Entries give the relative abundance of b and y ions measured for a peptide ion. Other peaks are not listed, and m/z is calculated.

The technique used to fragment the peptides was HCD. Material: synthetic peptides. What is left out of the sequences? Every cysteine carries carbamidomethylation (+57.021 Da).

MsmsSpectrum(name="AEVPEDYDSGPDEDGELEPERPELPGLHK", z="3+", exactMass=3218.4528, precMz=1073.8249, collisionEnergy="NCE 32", peaks=[
    (147.113,497,"y1"),
    (201.087,10000,"b2"),
    (284.172,3250,"y2"),
    (300.155,1186,"b3"),
    (397.256,354,"y3"),
    (454.277,172,"y4"),
    (523.809,287,"y9++"),
    (551.330,3240,"y5"),
    (636.857,2815,"y11++"),
    (641.278,205,"b6"),
    (664.414,892,"y6"),
    (701.378,437,"y12++"),
    (757.920,551,"y13++"),
    (804.341,252,"b7"),
    (850.952,2401,"y15++"),
    (890.509,932,"y8"),
    (908.465,915,"y16++"),
    (972.987,1323,"y17++"),
    (1046.611,560,"y9"),
    (1079.027,2032,"y19++"),
    (1107.537,2473,"y20++"),
    (1151.053,3818,"y21++"),
    (1208.567,2030,"y22++"),
    (1272.706,2399,"y11"),
    (1290.098,1118,"y23++"),
    (1347.612,1292,"y24++"),
    (1401.749,625,"y12"),
    (1412.133,240,"y25++"),
    (1460.660,1293,"y26++"),
    (1514.833,243,"y13"),
    (1700.897,629,"y15")
])

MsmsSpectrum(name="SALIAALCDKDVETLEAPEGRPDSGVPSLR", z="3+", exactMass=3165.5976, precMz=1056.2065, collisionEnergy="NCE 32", peaks=[
    (159.076,1492,"b2"),
    (175.119,1932,"y1"),
    (272.160,10000,"b3"),
    (288.203,155,"y2"),
    (385.245,2727,"b4"),
    (456.282,2754,"b5"),
    (472.288,997,"y4"),
    (527.319,3418,"b6"),
    (542.299,86,"y10++"),
    (570.810,1610,"y11++"),
    (628.378,258,"y6"),
    (640.403,688,"b7"),
    (683.857,1208,"y13++"),
    (715.410,5376,"y7"),
    (719.376,4165,"y14++"),
    (783.897,668,"y15++"),
    (800.433,212,"b8"),
    (840.439,484,"y16++"),
    (890.963,1510,"y17++"),
    (915.460,189,"b9"),
    (927.489,915,"y9"),
    (955.484,1225,"y18++"),
    (1005.019,3191,"y19++"),
    (1042.514,164,"b20++"),
    (1062.532,2161,"y20++"),
    (1120.565,124,"b21++"),
    (1126.579,3059,"y21++"),
    (1140.612,471,"y11"),
    (1158.582,632,"b11"),
    (1184.093,1997,"y22++"),
    (1226.605,703,"b23++"),
    (1257.651,374,"b12"),
    (1264.108,4104,"y23++"),
    (1298.632,91,"b25++"),
    (1320.650,2856,"y24++"),
    (1348.166,559,"b26++"),
    (1356.169,2749,"y25++"),
    (1366.707,127,"y13"),
    (1386.693,203,"b13"),
    (1391.687,3616,"y26++"),
    (1437.745,359,"y14"),
    (1448.229,576,"y27++"),
    (1729.868,86,"b16")
])

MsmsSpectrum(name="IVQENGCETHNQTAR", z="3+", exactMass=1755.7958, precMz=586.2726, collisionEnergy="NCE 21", peaks=[
    (213.160,2546,"b2"),
    (341.218,835,"b3"),
    (347.204,43,"y3"),
    (363.686,70,"y6++"),
    (414.210,192,"y7++"),
    (470.261,256,"b4"),
    (478.731,119,"y8++"),
    (558.746,238,"y9++"),
    (584.304,124,"b5"),
    (584.756,30,"b10++"),
    (587.257,973,"y10++"),
    (589.305,78,"y5"),
    (644.278,1588,"y11++"),
    (708.800,3423,"y12++"),
    (726.364,49,"y6"),
    (772.829,10000,"y13++"),
    (822.363,1276,"y14++")
])

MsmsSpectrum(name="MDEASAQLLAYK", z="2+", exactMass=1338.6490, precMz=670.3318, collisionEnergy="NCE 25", peaks=[
    (147.113,1638,"y1"),
    (247.075,8970,"b2"),
    (310.176,2810,"y2"),
    (368.224,41,"y6++"),
    (376.117,6230,"b3"),
    (381.213,4670,"y3"),
    (403.742,50,"y7++"),
    (447.154,3083,"b4"),
    (447.258,136,"y8++"),
    (482.777,100,"y9++"),
    (494.297,2209,"y4"),
    (534.186,714,"b5"),
    (547.298,355,"y10++"),
    (604.812,293,"y11++"),
    (605.224,393,"b6"),
    (607.381,1982,"y5"),
    (733.282,443,"b7"),
    (735.440,2817,"y6"),
    (806.477,4302,"y7"),
    (846.366,663,"b8"),
    (893.509,10000,"y8"),
    (959.450,543,"b9"),
    (964.546,5884,"y9"),
    (1030.487,389,"b10"),
    (1093.589,3992,"y10"),
    (1193.551,149,"b11"),
    (1208.616,3074,"y11")
])

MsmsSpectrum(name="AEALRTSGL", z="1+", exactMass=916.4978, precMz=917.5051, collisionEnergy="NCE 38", peaks=[
    (132.102,116,"y1"),
    (189.123,560,"y2"),
    (201.087,6851,"b2"),
    (272.124,10000,"b3"),
    (377.203,516,"y4"),
    (385.208,875,"b4"),
    (533.304,966,"y5"),
    (541.309,2769,"b5"),
    (642.357,359,"b6"),
    (717.425,3630,"y7"),
    (729.389,168,"b7"),
    (786.410,757,"b8")
])

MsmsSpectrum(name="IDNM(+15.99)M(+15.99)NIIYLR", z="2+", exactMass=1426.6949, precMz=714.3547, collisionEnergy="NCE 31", peaks=[
    (175.119,4690,"y1"),
    (229.118,1545,"b2"),
    (288.203,3079,"y2"),
    (343.161,1575,"b3"),
    (451.266,10000,"y3"),
    (490.197,503,"b4"),
    (543.278,1476,"y8++"),
    (564.350,8647,"y4"),
    (600.299,1564,"y9++"),
    (677.434,2367,"y5"),
    (751.275,1223,"b6"),
    (791.477,4238,"y6"),
    (864.359,667,"b7"),
    (938.513,3562,"y7"),
    (1085.548,648,"y8"),
    (1199.591,549,"y9"),
    (1314.618,497,"y10")
])

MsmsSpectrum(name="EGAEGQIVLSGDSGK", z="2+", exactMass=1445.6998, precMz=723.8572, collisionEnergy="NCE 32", peaks=[
    (147.113,421,"y1"),
    (187.071,2568,"b2"),
    (204.134,861,"y2"),
    (258.108,3423,"b3"),
    (291.166,3386,"y3"),
    (387.151,989,"b4"),
    (406.193,816,"y4"),
    (444.173,363,"b5"),
    (463.215,3491,"y5"),
    (550.247,8960,"y6"),
    (572.231,956,"b6"),
    (630.825,68,"y13++"),
    (663.331,9536,"y7"),
    (685.315,640,"b7"),
    (762.399,10000,"y8"),
    (784.384,435,"b8"),
    (875.483,6074,"y9"),
    (897.468,86,"b9"),
    (1003.542,1099,"y10"),
    (1060.563,4385,"y11"),
    (1189.606,1154,"y12"),
    (1260.643,213,"y13"),
    (1317.664,89,"y14")
])